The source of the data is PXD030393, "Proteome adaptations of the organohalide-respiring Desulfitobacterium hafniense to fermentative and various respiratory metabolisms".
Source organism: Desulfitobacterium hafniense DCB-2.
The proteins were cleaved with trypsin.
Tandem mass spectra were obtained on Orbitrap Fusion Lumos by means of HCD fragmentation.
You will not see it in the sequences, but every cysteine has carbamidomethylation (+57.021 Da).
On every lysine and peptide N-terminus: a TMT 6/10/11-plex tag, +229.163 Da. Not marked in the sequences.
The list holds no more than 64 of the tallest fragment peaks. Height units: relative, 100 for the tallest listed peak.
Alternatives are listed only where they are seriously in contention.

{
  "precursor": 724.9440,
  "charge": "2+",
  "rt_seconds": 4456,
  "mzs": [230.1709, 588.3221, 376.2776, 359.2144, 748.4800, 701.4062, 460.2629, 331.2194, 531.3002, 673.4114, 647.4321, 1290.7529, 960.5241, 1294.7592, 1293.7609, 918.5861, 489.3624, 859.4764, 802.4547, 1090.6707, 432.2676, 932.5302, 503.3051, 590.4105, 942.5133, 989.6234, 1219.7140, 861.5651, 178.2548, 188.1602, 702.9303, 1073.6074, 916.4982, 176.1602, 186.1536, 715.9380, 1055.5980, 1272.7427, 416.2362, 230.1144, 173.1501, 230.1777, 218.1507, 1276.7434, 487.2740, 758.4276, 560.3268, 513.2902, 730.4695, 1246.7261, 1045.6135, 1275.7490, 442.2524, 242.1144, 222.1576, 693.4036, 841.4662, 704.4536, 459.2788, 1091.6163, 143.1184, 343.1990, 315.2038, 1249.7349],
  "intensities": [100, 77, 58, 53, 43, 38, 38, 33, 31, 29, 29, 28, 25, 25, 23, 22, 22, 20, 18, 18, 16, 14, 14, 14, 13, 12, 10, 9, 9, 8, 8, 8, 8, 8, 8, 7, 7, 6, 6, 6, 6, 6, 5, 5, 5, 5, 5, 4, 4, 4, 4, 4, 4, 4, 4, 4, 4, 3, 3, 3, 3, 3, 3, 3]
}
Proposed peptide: ETAGITGTIK
Probability correct: 60%
Next best: ETAGLTGTIK (confidence 40%)
Neutral mass: 1447.873 Da
Fragment ions for the first candidate: 230.1144 int(TAG); 230.1709 tag ion; 331.2194 a1; 343.1990 int(TAGI); 359.2144 b1; 376.2776 y1; 432.2676 a2; 442.2524 b2-H2O; 460.2629 b2; 489.3624 y2; 503.3051 a3; 513.2902 b3-H2O; 531.3002 b3; 560.3268 a4; 588.3221 b4; 590.4105 y3; 647.4321 y4; 673.4114 a5; 701.4062 b5; 715.9380 p-H2O++; 730.4695 y5-H2O; 748.4800 y5; 802.4547 b6; 841.4662 b7-H2O; 859.4764 b7; 861.5651 y6; 918.5861 y7; 932.5302 a8; 942.5133 b8-H2O; 960.5241 b8; 989.6234 y8; 1045.6135 a9; 1055.5980 b9-H2O; 1073.6074 b9; 1090.6707 y9